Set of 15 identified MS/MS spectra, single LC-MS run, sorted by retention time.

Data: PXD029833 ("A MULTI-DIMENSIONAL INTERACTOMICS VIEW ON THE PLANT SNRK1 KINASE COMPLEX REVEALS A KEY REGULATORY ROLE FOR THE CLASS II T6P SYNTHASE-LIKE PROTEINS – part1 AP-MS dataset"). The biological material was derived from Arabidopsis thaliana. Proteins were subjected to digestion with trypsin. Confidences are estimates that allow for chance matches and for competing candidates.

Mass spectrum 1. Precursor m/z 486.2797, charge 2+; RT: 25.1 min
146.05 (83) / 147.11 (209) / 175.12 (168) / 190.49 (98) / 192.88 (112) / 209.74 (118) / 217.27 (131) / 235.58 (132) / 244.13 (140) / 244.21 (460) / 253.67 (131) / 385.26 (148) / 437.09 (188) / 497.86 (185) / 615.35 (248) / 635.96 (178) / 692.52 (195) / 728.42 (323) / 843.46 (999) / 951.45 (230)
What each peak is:
- 843.46: y7
- 728.42: y6
- 615.35: y5
- 175.12: y1
- 385.26: y3
- 244.13: b2
Match: KDLTELPR (secure, 99%)
PTMs: none | Formula: C42H74N12O14 | Share of listed intensity explained: 45% | Backbone bonds with an ion: 5 of 7 | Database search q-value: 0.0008

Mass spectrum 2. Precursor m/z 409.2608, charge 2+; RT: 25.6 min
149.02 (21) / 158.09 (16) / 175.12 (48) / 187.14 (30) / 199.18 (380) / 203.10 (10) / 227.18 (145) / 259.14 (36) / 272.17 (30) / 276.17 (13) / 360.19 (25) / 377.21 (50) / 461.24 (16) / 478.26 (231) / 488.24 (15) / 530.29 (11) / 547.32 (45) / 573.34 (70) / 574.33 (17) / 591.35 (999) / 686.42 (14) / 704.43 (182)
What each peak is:
- 591.35: y5
- 199.18: a2
- 478.26: y4
- 704.43: y6
- 227.18: b2
- 573.34: y5-H2O
- 377.21: y3
- 175.12: y1
- 259.14: y2-NH3
- 360.19: y3-NH3
- 461.24: y4-NH3
- 158.09: y1-NH3
- 686.42: y6-H2O
- 276.17: y2
- 203.10: int(TT)
Match: IILTTTR (secure, 99%)
PTMs: none | Formula: C36H68N10O11 | Share of listed intensity explained: 93% | Backbone bonds with an ion: 6 of 6 | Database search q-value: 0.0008 | Protein: Peptidyl-prolyl cis-trans isomerase Pin1 (PIN1, Q9SL42)

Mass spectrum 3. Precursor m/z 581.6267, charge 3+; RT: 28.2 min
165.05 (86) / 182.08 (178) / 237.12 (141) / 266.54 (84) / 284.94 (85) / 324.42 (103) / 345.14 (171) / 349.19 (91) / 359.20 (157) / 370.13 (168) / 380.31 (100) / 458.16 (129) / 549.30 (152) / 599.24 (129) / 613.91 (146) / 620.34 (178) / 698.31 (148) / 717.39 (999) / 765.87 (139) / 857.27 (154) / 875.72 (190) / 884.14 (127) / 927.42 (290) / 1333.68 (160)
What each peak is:
- 717.39: y7
- 927.42: b9
- 620.34: y6
- 359.20: y7++
- 549.30: y5
- 349.19: y3
Match: SSVTTHDQAVPASLSSR (probable, 90%)
PTMs: none | Formula: C71H119N23O28 | Share of listed intensity explained: 43% | Backbone bonds with an ion: 5 of 16 | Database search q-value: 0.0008

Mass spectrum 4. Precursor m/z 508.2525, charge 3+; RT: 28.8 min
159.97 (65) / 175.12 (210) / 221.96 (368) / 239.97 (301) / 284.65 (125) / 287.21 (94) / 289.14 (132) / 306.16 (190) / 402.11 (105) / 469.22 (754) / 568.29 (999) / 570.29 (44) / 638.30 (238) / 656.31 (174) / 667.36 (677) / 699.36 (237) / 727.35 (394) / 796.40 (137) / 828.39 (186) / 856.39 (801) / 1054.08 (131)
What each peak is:
- 568.29: y4
- 856.39: b9
- 469.22: y3
- 667.36: y5
- 727.35: b8
- 638.30: b7-H2O
- 699.36: a8
- 175.12: y1
- 306.16: y2
- 656.31: b7
- 796.40: y6
- 289.14: y2-NH3
- 284.65: y4++
Match: NGRPSGSAEVVYMR (secure, 99%)
PTMs: none | Formula: C63H103N21O21S | Share of listed intensity explained: 80% | Backbone bonds with an ion: 7 of 13 | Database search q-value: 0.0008

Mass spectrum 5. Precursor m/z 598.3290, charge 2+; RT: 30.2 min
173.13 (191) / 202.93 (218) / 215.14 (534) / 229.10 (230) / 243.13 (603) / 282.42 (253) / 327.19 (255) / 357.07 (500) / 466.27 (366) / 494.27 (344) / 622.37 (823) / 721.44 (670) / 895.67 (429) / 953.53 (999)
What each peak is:
- 953.53: y8
- 622.37: y5
- 721.44: y6
- 243.13: b2
- 215.14: a2
- 466.27: y3
Match: LETMVGVYRK (probable, 90%)
PTMs: none | Formula: C53H90N14O15S | Share of listed intensity explained: 62% | Backbone bonds with an ion: 4 of 9 | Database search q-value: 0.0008

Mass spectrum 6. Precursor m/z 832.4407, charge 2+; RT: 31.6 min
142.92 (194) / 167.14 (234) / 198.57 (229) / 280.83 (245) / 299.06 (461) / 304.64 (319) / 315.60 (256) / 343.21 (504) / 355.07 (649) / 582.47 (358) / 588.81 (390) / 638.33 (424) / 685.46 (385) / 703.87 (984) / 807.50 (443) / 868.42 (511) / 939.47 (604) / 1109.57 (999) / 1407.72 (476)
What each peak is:
- 1109.57: y11
- 703.87: y14++
- 939.47: y9
- 868.42: y8
- 343.21: y3
- 638.33: y6
Match: KESPLGLATESAHPAR (probable, 90%)
PTMs: none | Formula: C71H118N22O24 | Share of listed intensity explained: 46% | Backbone bonds with an ion: 6 of 15 | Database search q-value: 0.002

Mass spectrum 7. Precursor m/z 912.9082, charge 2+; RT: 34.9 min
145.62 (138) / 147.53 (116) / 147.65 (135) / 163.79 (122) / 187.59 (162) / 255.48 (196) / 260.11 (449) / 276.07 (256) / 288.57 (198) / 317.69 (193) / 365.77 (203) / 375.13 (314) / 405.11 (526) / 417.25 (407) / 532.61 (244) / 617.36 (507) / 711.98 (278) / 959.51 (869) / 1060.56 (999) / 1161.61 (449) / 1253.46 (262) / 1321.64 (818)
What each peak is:
- 1060.56: y10
- 959.51: y9
- 1321.64: y12
- 405.11: int(C(+57.02)DE)
- 617.36: y5
- 1161.61: y11
- 260.11: b2
- 417.25: y3
- 375.13: b3
- 276.07: int(C(+57.02)D)
Match: VC(+57.02)DEC(+57.02)TTGDVATVELR (secure, 99%)
PTMs: carbamidomethylation on C2 and carbamidomethylation on C5 | Formula: C72H121N21O30S2 | Share of listed intensity explained: 71% | Backbone bonds with an ion: 8 of 15 | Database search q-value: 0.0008

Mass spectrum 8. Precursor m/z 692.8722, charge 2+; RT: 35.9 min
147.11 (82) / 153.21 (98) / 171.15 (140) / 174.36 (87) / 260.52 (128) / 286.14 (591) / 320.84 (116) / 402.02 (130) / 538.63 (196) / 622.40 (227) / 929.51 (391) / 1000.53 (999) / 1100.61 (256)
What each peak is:
- 1000.53: y8
- 286.14: b3
- 622.40: y5
- 147.11: y1
Match: ADVVAC(+57.02)FPHLKK (probable, 90%)
PTMs: carbamidomethylation on C6 | Formula: C63H101N17O16S | Share of listed intensity explained: 55% | Backbone bonds with an ion: 4 of 11 | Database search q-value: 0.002 | Protein: Uncharacterized protein At2g23090 (At2g23090, O64818)

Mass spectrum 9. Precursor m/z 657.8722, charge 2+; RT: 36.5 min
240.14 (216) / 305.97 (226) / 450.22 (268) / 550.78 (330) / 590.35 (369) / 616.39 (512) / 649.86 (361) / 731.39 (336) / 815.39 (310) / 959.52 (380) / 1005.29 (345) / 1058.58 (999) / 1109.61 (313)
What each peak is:
- 1058.58: y10
- 616.39: y6
- 959.52: y9
- 731.39: y7
- 240.14: b2-NH3
Match: KQVLDDAVSALR (probable, 90%)
PTMs: none | Formula: C56H99N17O19 | Share of listed intensity explained: 49% | Backbone bonds with an ion: 4 of 11 | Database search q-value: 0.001

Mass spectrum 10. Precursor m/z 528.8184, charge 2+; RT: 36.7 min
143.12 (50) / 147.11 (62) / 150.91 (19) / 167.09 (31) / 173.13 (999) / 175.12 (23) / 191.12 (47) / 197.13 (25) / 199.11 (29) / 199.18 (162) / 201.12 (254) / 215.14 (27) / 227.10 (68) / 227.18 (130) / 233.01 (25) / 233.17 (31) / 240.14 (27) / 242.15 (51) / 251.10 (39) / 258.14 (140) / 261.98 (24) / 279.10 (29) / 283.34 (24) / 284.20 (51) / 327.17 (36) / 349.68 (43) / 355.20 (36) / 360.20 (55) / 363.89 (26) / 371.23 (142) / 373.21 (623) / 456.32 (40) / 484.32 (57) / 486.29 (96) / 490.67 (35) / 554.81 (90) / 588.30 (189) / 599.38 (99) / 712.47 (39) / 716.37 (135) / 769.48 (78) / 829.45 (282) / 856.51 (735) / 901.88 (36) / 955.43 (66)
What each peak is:
- 173.13: a2
- 856.51: y8
- 373.21: y3
- 201.12: b2
- 199.18: int(IL-CO)
- 371.23: int(SGIL)
- 258.14: y2-H2O
- 227.18: int(IL)
- 599.38: y5
- 486.29: y4
- 769.48: y7
- 227.10: int(PE)
- 147.11: y1
- 284.20: int(GIL)
- 355.20: y3-H2O
- 327.17: b4-H2O
- 199.11: int(PE-CO)
Match: TVSGILLPEK (secure, 99%)
PTMs: none | Formula: C48H85N11O15 | Share of listed intensity explained: 71% | Backbone bonds with an ion: 6 of 9 | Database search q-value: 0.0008

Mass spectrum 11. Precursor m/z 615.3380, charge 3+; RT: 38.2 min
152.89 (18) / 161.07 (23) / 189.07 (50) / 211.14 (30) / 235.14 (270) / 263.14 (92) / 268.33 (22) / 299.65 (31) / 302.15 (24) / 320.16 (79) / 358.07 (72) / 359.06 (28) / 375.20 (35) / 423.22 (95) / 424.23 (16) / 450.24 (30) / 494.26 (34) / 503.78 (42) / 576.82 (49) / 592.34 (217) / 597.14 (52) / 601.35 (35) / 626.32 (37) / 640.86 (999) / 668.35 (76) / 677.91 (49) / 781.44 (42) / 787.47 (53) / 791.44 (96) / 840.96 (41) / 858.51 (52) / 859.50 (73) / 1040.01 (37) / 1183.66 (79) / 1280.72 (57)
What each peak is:
- 640.86: y11++
- 235.14: a2
- 592.34: y10++
- 791.44: y14++
- 423.22: int(PPLD)
- 263.14: b2
- 320.16: b3
- 1183.66: y10
- 1280.72: y11
- 787.47: y6
- 858.51: y7
- 189.07: int(GM)
- 211.14: int(LP)
- 302.15: b3-H2O
- 161.07: int(GM-CO)
Match: YVGMLPPLDAPHHLRK (probable, 90%)
PTMs: none | Formula: C85H134N24O20S | Share of listed intensity explained: 73% | Backbone bonds with an ion: 6 of 15 | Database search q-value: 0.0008

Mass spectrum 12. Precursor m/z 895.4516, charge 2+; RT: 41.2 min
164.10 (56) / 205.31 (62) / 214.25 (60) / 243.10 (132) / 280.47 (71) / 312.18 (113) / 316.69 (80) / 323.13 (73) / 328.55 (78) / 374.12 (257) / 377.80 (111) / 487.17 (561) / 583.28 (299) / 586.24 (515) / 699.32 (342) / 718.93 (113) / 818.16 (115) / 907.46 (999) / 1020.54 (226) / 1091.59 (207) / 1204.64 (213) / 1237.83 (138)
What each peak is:
- 907.46: y8
- 487.17: b4
- 586.24: b5
- 699.32: b6
- 583.28: y5
- 374.12: int(EED)
- 1020.54: y9
- 1091.59: y10
- 243.10: b2
Match: (+42.01)-AEEDVIAIPVQPSDHK (probable, 90%)
PTMs: acetylation on the N-terminus | Formula: C78H124N20O28 | Share of listed intensity explained: 73% | Backbone bonds with an ion: 7 of 15 | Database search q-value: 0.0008 | Protein: K Homology domain-containing protein (AN1_LOCUS3396, A0A654EQR5)

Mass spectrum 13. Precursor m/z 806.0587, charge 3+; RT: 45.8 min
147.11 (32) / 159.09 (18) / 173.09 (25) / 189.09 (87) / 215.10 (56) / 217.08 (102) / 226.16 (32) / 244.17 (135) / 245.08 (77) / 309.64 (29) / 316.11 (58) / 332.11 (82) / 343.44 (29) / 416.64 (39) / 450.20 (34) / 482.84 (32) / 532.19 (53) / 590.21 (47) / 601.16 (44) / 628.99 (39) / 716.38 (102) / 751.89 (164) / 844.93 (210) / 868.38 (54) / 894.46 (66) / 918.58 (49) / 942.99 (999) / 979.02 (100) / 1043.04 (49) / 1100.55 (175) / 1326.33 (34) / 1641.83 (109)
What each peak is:
- 942.99: y16++
- 844.93: y14++
- 1100.55: y19++
- 751.89: y13++
- 244.17: y2
- 217.08: b2
- 716.38: y12++
- 189.09: a2
- 332.11: b3
- 245.08: int(ED)
- 894.46: y15++
- 316.11: int(DEA)
- 532.19: b5
- 1043.04: y18++
- 226.16: y2-H2O
- 147.11: y1
- 159.09: imm W
Match: SEDEAPVWAPLRDNYMLANPK (probable, 90%)
PTMs: none | Formula: C107H162N28O34S | Share of listed intensity explained: 77% | Backbone bonds with an ion: 9 of 20 | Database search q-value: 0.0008

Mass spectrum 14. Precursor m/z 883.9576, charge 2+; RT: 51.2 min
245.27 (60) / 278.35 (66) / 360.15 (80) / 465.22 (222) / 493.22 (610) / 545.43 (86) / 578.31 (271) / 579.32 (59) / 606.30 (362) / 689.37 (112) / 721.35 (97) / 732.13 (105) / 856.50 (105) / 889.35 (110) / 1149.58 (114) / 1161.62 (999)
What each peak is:
- 1161.62: y11
- 493.22: b4
- 606.30: b5
- 578.31: a5
- 465.22: a4
- 1149.58: b10
- 689.37: y7
- 360.15: int(PDF)
Match: (-17.03)-QPFHLPDFIAATGIEK (probable, 90%)
PTMs: cyclisation to pyroglutamate on the N-terminus | Formula: C84H123N19O23 | Share of listed intensity explained: 80% | Backbone bonds with an ion: 4 of 15 | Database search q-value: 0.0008

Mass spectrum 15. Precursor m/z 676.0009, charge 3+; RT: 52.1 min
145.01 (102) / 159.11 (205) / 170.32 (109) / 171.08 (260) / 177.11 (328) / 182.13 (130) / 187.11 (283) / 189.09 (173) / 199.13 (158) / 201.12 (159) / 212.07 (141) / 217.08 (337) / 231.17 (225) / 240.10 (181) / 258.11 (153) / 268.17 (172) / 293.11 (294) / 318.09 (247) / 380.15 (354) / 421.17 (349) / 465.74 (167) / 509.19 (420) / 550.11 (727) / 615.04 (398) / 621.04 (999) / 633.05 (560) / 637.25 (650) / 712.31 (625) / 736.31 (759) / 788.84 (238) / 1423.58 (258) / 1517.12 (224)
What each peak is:
- 736.31: b6
- 637.25: b5
- 712.31: b12++
- 509.19: b4
- 380.15: b3
- 421.17: int(YEQ)
- 217.08: b2
- 318.09: int(SDD)
- 231.17: y2
- 189.09: a2
Match: TDYEQVSDDIKELATSVI (probable, 90%)
PTMs: none | Formula: C87H140N20O35 | Share of listed intensity explained: 40% | Backbone bonds with an ion: 7 of 17 | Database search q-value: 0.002